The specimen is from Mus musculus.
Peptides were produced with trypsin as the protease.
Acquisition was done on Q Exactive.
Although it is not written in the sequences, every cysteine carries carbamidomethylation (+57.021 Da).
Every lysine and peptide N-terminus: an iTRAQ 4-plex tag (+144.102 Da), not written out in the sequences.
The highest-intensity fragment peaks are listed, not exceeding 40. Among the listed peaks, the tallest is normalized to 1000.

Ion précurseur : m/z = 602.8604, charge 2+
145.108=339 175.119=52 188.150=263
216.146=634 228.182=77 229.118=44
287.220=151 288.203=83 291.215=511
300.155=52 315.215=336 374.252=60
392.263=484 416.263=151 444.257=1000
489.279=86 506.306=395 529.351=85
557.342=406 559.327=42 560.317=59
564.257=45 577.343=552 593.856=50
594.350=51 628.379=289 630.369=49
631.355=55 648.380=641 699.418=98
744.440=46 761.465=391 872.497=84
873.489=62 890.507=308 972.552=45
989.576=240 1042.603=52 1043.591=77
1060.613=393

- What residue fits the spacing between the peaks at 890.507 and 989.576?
  The interval measures 99.069 and matches valine (V), residue mass 99.068.

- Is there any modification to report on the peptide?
  No, none.

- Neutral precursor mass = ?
  A neutral mass of 1203.706 Da follows from (m/z − 1.00728) × 2.

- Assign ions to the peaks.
  * 291.215 = y1
* 392.263 = y2
* 506.306 = y3
* 577.343 = y4
* 648.380 = y5
* 761.465 = y6
* 890.507 = y7
* 989.576 = y8
* 216.146 = b1
* 315.215 = b2
* 444.257 = b3
* 557.342 = b4
* 628.379 = b5
* 699.418 = b6
* 374.252 = y2-H2O
* 489.279 = y3-NH3
* 559.327 = y4-H2O
* 560.317 = y4-NH3
* 630.369 = y5-H2O
* 631.355 = y5-NH3
* 744.440 = y6-NH3
* 872.497 = y7-H2O
* 972.552 = y8-NH3
* 188.150 = a1
* 287.220 = a2
* 416.263 = a3
* 529.351 = a4
* 593.856 = precursor-H2O++
* 594.350 = precursor-NH3++
* 229.118 = internal VE
* 145.108 = intact tag

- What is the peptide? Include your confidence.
  #1 AVELAANTK [0.99]